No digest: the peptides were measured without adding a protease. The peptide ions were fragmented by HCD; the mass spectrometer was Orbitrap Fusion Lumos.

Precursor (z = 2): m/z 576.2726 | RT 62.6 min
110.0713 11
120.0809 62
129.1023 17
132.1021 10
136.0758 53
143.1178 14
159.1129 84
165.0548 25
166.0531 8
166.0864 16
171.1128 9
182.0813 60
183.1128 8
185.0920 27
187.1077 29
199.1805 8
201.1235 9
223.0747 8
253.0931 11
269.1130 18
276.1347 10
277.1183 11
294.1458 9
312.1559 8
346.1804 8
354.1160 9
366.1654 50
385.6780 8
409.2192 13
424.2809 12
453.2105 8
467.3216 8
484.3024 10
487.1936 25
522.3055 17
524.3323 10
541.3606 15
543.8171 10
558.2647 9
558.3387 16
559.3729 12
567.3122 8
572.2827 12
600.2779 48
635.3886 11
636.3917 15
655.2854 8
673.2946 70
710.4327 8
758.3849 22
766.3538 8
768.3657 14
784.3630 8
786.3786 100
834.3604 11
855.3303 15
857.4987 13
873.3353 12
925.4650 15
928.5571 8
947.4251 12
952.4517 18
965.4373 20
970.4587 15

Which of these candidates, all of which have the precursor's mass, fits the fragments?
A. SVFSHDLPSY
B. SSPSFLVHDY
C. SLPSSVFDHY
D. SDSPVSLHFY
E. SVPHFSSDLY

A (SVFSHDLPSY). Matched b and y ions stand at 9 for A, 2 for B, 3 for C, 2 for D and 4 for E.

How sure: high, 99%
Peak identities: b7 = 786.3786 | a2 = 159.1129 | b6 = 673.2946 | immonium F = 120.0809 | y1 = 182.0813 | immonium Y = 136.0758 | y3 = 366.1654 | b2 = 187.1077 | int(PS) = 185.0920 | int(FSHD) = 487.1936 | a7 = 758.3849 | y8 = 965.4373 | y2 = 269.1130 | b9-H2O = 952.4517 | b9 = 970.4587 | b7-H2O = 768.3657 | y8-H2O = 947.4251 | int(HD) = 253.0931 | immonium H = 110.0713 | b5 = 558.2647 | b6-H2O = 655.2854 | int(SHDL) = 453.2105